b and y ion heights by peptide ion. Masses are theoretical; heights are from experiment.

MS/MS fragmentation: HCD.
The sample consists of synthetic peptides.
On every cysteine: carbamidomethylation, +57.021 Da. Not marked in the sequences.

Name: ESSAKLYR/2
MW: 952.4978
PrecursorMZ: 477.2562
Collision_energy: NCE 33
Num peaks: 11
175.1190 100 y1
290.1843 11 y4^2
325.7029 13 y5^2
338.1823 37 y2
369.2189 30 y6^2
412.7349 49 y7^2
451.2664 56 y3
579.3613 32 y4
650.3984 25 y5
737.4304 36 y6
779.3934 12 b7

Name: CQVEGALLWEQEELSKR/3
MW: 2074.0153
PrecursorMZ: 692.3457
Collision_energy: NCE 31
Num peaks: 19
175.1190 40 y1
289.0965 83 b2
388.1649 18 b3
390.2459 10 y3
503.3300 17 y4
602.8015 36 y9^2
632.3726 17 y5
659.3435 28 y10^2
715.8856 17 y11^2
751.4041 17 y12^2
758.3502 36 b7
761.4152 38 y6
779.9149 50 y13^2
844.4361 64 y14^2
889.4738 84 y7
893.9703 50 y15^2
1018.5164 100 y8
1204.5957 100 y9
1317.6797 14 y10

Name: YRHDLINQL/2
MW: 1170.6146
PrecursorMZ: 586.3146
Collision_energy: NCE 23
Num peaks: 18
132.1019 1 y1
260.1605 11 y2
286.6324 1 b4^2
320.1717 5 b2
343.1745 3 b5^2
374.2034 18 y3
399.7165 4 b6^2
456.7379 17 b7^2
457.2306 8 b3
487.2875 4 y4
520.7672 100 b8^2
572.2576 10 b4
600.3715 2 y5
685.3416 17 b5
798.4257 43 b6
852.4574 5 y7
912.4686 28 b7
1040.5272 3 b8

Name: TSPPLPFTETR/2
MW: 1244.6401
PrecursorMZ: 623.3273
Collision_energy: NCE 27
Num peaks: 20
175.1190 1 y1
189.0870 1 b2
276.1666 2 y2
286.1397 1 b3
375.6927 1 y6^2
383.1925 1 b4
432.2347 1 y7^2
480.7611 1 y8^2
496.2766 1 b5
506.2569 1 y4
529.2875 100 y9^2
572.8035 1 y10^2
593.3293 1 b6
653.3253 1 y5
750.3781 4 y6
863.4622 1 y7
960.5149 4 y8
970.4880 1 b9
1057.5676 2 y9
1144.5997 1 y10

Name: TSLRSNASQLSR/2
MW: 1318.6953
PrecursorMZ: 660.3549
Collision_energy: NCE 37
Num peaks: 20
175.1190 74 y1
189.0870 22 b2
262.1510 12 y2
375.2350 12 y3
409.2118 12 b8^2
458.2722 18 b4
503.2936 8 y4
509.7730 6 y9^2
566.3151 10 y10^2
590.3256 28 y5
609.8311 14 y11^2
659.3471 8 b6
661.3628 29 y6
730.3842 16 b7
775.4057 34 y7
817.4163 26 b8
862.4377 100 y8
945.4749 51 b9
1058.5588 14 b10
1145.5909 15 b11

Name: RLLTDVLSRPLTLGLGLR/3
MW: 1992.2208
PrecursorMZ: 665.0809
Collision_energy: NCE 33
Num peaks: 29
175.1190 24 y1
270.1924 1 b2
345.2245 2 y3
470.3029 3 y9^2
484.3242 2 b4
515.3300 7 y5
527.8220 31 b9^2
548.3535 3 y10^2
591.8695 1 y11^2
599.3511 50 b5
628.4141 5 y6
632.8904 3 b11^2
648.4115 5 y12^2
683.4142 2 b12^2
697.9457 100 y13^2
729.4617 10 y7
739.9563 2 b13^2
755.4592 4 y14^2
768.4670 13 b14^2
805.9830 7 y15^2
811.5036 14 b7
825.0091 8 b15^2
842.5458 3 y8
853.5198 24 b16^2
862.5251 17 y16^2
898.5356 3 b8
910.0618 17 b17^2
919.0671 23 y17^2
939.5986 42 y9

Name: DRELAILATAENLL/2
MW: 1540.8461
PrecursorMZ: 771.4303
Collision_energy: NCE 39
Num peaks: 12
132.1019 25 y1
245.1860 26 y2
272.1353 10 b2
406.2372 11 b7^2
585.2991 46 b5
698.3832 100 b6
811.4672 73 b7
882.5043 47 b8
983.5520 19 b9
1054.5891 31 b10
1183.6317 39 b11
1297.6747 32 b12

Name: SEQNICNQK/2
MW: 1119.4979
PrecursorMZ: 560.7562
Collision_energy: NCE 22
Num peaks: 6
217.0819 31 b2
452.7189 40 y7^2
549.2449 100 y4
572.2675 28 b5
776.3719 40 y6
904.4305 27 y7

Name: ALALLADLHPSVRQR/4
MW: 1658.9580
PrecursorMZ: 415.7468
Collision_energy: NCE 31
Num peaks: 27
175.1190 5 y1
185.1284 50 b2
256.1656 7 b3
293.8351 2 y7^3
303.1775 1 y2
323.1932 1 y5^2
331.5298 3 y8^3
369.2496 1 b4
369.8721 2 y9^3
371.7196 27 y6^2
393.5511 6 y10^3
431.2458 7 y11^3
440.2490 17 y7^2
459.2786 1 y3
468.9405 1 y12^3
492.6196 1 y13^3
495.9561 1 b14^3
496.7910 50 y8^2
554.3045 39 y9^2
589.8231 100 y10^2
645.3791 1 y5
646.3651 82 y11^2
702.9072 5 y12^2
738.4257 2 y13^2
742.4318 14 y6
743.4304 6 b14^2
879.4908 1 y7

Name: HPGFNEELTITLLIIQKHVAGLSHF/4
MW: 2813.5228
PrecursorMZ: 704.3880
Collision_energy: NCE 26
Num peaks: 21
235.1190 24 b2
513.2380 27 b9^2
559.6664 20 y15^3
597.3611 11 y16^3
618.8460 33 y11^2
620.3038 21 b11^2
631.0436 14 y17^3
631.3198 25 y6
675.3881 55 y12^2
731.9301 59 y13^2
788.4721 45 y14^2
809.1249 33 b22^3
811.3369 18 b7
838.9960 100 y15^2
867.4471 20 y8
893.1619 18 y24^3
895.5380 27 y16^2
924.4210 20 b8
946.0618 27 y17^2
1025.4686 21 b9
1138.5527 12 b10

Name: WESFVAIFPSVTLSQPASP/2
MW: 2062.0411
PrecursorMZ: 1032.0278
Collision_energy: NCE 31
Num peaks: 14
116.0706 20 y1
203.1026 70 y2
316.1292 81 b2
371.1925 100 y4
403.1612 46 b3
550.2296 15 b4
649.2980 29 b5
699.3672 10 y7
720.3351 28 b6
800.4149 13 y8
833.4192 31 b7
980.4876 17 b8
1083.5681 28 y11
1230.6365 16 y12

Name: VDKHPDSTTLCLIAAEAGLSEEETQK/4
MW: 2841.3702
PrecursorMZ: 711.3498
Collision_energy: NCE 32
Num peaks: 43
147.1128 11 y1
215.1026 2 b2
275.1714 8 y2
343.1976 3 b3
376.2191 24 y3
418.8643 4 b11^3
425.6931 5 y7^2
456.5590 7 b12^3
480.2565 2 b4
482.2351 5 y8^2
491.2354 2 b9^2
494.2537 11 b13^3
505.2617 17 y4
517.9327 11 b14^3
546.2644 3 y10^2
547.7775 9 b10^2
627.7928 50 b11^2
634.3043 38 y5
684.3348 88 b12^2
692.3362 2 b6
740.8768 40 b13^2
763.3469 42 y6
776.3954 41 b14^2
811.9140 28 b15^2
850.3788 100 y7
874.9222 2 y16^2
876.4352 27 b16^2
880.4159 6 b8
911.9538 8 b17^2
931.4642 4 y17^2
940.4645 23 b18^2
963.4630 18 y8
981.4636 5 b9
997.0066 3 b19^2
1020.4844 51 y9
1091.5215 21 y10
1094.5476 8 b10
1220.5641 7 y11
1254.5784 4 b11
1291.6012 8 y12
1362.6383 7 y13
1367.6624 7 b12
1480.7465 3 b13

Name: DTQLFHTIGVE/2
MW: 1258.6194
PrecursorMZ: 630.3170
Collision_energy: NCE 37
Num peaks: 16
148.0604 100 y1
217.0819 15 b2
247.1288 14 y2
304.1503 3 y3
345.1405 21 b3
458.2245 19 b4
518.2820 2 y5
605.2930 8 b5
655.3409 15 y6
742.3519 21 b6
802.4094 6 y7
843.3995 26 b7
915.4935 4 y8
956.4836 7 b8
1013.5051 35 b9
1112.5735 3 b10

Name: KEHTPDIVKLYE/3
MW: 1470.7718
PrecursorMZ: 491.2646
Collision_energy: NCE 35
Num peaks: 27
148.0604 100 y1
198.1055 9 b3^2
248.6293 12 b4^2
258.1448 8 b2
297.1557 3 b5^2
311.1237 77 y2
354.6692 62 b6^2
382.7313 1 y6^2
395.2037 59 b3
411.2112 19 b7^2
424.2078 9 y3
460.7455 8 b8^2
488.7711 38 y8^2
496.2514 40 b4
524.7929 4 b9^2
539.2950 4 y9^2
552.3028 55 y4
581.3350 10 b10^2
651.3712 49 y5
662.8666 2 b11^2
708.3311 24 b6
764.4553 14 y6
821.4152 12 b7
879.4822 12 y7
920.4836 17 b8
976.5350 5 y8
1048.5786 2 b9